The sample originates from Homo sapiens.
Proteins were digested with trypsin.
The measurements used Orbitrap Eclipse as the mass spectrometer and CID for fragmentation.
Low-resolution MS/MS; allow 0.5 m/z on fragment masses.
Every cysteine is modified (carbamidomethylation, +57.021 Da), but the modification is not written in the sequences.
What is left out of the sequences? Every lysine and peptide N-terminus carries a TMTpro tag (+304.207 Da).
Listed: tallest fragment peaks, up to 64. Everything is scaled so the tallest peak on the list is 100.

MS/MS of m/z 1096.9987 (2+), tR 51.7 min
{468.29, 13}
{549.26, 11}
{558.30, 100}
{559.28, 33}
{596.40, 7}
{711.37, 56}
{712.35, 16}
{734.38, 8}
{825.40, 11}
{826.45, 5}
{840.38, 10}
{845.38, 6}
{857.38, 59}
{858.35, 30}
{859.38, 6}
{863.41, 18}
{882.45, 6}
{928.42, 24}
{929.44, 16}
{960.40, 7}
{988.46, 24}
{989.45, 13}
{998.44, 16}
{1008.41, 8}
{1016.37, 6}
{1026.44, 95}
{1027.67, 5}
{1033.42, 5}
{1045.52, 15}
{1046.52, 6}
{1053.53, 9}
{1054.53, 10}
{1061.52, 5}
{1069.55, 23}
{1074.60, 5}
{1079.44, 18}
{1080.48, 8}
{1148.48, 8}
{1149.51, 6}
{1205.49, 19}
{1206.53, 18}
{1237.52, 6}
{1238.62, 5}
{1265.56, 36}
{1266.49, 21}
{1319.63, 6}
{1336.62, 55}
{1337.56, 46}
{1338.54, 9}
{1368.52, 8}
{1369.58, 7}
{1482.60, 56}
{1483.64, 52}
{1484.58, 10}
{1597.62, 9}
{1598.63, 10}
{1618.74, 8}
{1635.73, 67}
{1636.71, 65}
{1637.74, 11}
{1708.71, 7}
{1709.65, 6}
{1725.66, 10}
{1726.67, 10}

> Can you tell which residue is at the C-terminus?
The residue is arginine (R).

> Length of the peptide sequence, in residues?
16 amino acid residues.

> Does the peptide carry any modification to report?
No, there is none to report.

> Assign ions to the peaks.
558.30 (y4), 857.38 (y7), 928.42 (y8), 1148.48 (y10), 1205.49 (y11), 1368.52 (y12), 1482.60 (y13), 1597.62 (y14), 1725.66 (y15), 863.41 (y15++), 468.29 (b1), 596.40 (b2), 711.37 (b3), 825.40 (b4), 988.46 (b5), 1045.52 (b6), 1265.56 (b8), 1336.62 (b9), 1635.73 (b12), 840.38 (y7-NH3), 1708.71 (y15-NH3), 1319.63 (b9-NH3), 1618.74 (b12-NH3), 960.40 (a5), 1074.60 (a7), 1237.52 (a8), 559.28 (y4 iso1), 712.35 (b3 iso1), 826.45 (b4 iso1), 858.35 (y7 iso1), 929.44 (y8 iso1), 989.45 (b5 iso1), 1046.52 (b6 iso1), 1149.51 (y10 iso1), 1206.53 (y11 iso1), 1266.49 (b8 iso1), 1337.56 (b9 iso1), 1369.58 (y12 iso1), 1483.64 (y13 iso1), 1598.63 (y14 iso1), 1636.71 (b12 iso1), 1709.65 (y15-NH3 iso1), 1726.67 (y15 iso1)

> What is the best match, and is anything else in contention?
YQDNYGGYAPSDGYYR - almost certain, 99%